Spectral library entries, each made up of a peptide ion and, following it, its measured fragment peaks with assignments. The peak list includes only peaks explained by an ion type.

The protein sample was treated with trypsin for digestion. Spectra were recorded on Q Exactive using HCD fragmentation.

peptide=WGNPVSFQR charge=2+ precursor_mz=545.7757
84.045 5 imm. Q-NH3
87.056 17 imm. N
101.071 5 imm. Q
120.081 6 imm. F
159.092 81 imm. W
169.133 10 int PV-CO
175.119 20 y1
197.129 2 int PV
244.108 34 b2
303.176 9 y2
341.125 22 b3-NH3
358.150 23 b3
367.203 16 y6^2
424.222 2 y7^2
438.175 2 b4-NH3
450.244 9 y3
537.276 39 y4
636.348 11 y5
716.372 3 y6-NH3
733.398 100 y6
847.438 17 y7
887.436 5 y8-NH3
904.461 37 y8
Match probability: 0.99

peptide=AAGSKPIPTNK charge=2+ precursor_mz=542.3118
84.081 26 imm. K-NH3
87.056 5 imm. N
115.087 31 a2
129.102 100 y1-H2O
130.086 11 y1-NH3
143.081 30 b2
147.113 25 y1
198.124 5 int SK-H2O
200.103 9 b3
216.134 16 int SK
244.128 10 y2-NH3
255.145 9 int GSK-H2O
259.141 4 a4
261.155 29 y2
269.125 5 b4-H2O
273.155 7 int GSK
287.135 18 b4
313.151 5 int PTN
362.204 8 y3
397.216 8 b5-H2O
415.229 7 b5
441.245 11 y4-H2O
442.230 10 y4-NH3
459.256 65 y4
462.270 4 y9-H2O^2
471.272 14 y9^2
497.786 3 y10-H2O^2
506.793 21 y10^2
512.282 5 b6
533.306 13 precursor-H2O^2
533.802 13 precursor-NH3^2
554.328 3 y5-H2O
597.368 6 a7
607.359 8 b7-H2O
625.367 32 b7
651.381 3 y6-H2O
669.392 58 y6
805.460 4 b9-H2O
823.469 7 b9
924.519 4 y9-NH3
937.509 5 b10
941.541 13 y9
Match probability: 0.99

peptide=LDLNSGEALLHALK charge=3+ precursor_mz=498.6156
110.072 8 imm. H
129.102 20 y1-H2O
130.086 16 y1-NH3
145.060 7 int SG
147.113 28 y1
157.133 27 int AL-CO
174.087 13 int NS-CO
185.128 26 int AL
187.071 7 int GE
201.123 100 a2
202.082 19 int NS
211.109 11 b2-H2O
228.134 28 int LN
229.118 83 b2
260.197 15 y2
274.102 9 int SGE
322.186 7 int LHA
331.234 26 y3
343.163 11 int DLN
383.250 8 y7^2
435.272 8 int ALLH
468.293 45 y4
476.288 11 y9^2
511.291 7 y10-NH3^2
519.799 29 y10^2
567.818 9 y11-H2O^2
568.313 21 y11-NH3^2
576.822 24 y11^2
581.377 44 y5
624.852 9 y12-NH3^2
633.365 19 y12^2
682.363 9 y13-NH3^2
690.880 11 y13^2
691.382 14 y13^2+i
694.461 25 y6
765.496 46 y7
894.546 12 y8
951.564 32 y9
1038.594 35 y10
1152.633 10 y11
Match probability: 0.99